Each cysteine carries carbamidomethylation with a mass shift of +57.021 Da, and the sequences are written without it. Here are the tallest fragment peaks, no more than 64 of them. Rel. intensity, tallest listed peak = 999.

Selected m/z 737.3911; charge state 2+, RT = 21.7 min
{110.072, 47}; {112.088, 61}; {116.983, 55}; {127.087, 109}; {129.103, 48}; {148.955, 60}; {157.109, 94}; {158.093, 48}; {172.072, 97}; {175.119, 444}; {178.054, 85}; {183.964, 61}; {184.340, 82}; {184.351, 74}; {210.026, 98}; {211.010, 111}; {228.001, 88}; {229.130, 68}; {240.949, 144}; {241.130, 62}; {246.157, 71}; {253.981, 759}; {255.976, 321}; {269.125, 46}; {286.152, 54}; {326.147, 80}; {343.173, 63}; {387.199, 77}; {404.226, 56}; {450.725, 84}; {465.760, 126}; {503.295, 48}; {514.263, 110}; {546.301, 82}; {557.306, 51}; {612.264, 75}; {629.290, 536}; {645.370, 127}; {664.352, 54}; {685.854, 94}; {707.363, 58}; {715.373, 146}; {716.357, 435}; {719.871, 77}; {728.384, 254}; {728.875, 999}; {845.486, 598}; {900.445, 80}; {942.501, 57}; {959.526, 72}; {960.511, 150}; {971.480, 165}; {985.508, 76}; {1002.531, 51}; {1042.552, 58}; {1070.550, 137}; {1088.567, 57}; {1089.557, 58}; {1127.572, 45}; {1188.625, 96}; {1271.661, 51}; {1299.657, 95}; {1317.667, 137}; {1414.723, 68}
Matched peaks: y1 (175.119) | y2 (246.157) | y4 (404.226) | y5 (503.295) | y7 (645.370) | y9 (845.486) | y10 (960.511) | y11 (1089.557) | y12 (1188.625) | y13 (1317.667) | b2 (286.152) | b4 (514.263) | b5 (629.290) | b8 (900.445) | b8^2 (450.725) | b9 (971.480) | b10 (1070.550) | b11 (1127.572) | b13 (1299.657) | y1-18 (157.109) | y1-17 (158.093) | y2-17 (229.130) | y4-17 (387.199) | y6-17 (557.306) | y10-18 (942.501) | b2-17 (269.125) | b5-17 (612.264) | a10 (1042.552) | a13 (1271.661) | precursor-18^2 (728.384) | precursor-17^2 (728.875) | R-17 immonium (112.088)
Peptide: REVEDSLAAVGTAR (confidence 0.99)
Modifications: none
Monoisotopic mass: 1472.7583 Da
Precursor error: +6.3 ppm
Bonds covered: 12 of 13
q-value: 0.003
Protein: Outer membrane protein OprM (oprM, A0A0S4KS28)
Protein positions: 374-387
Species: Candidatus Nitrospira
Measured neutral mass: 1472.768 Da
Residues the ladder does not order: S6-L7

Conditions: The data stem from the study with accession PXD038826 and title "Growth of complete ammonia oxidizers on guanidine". Sampled organism(s): Candidatus Nitrospira inopinata. The peptides come from proteins digested with trypsin. Run on Q Exactive HF, fragmented with HCD.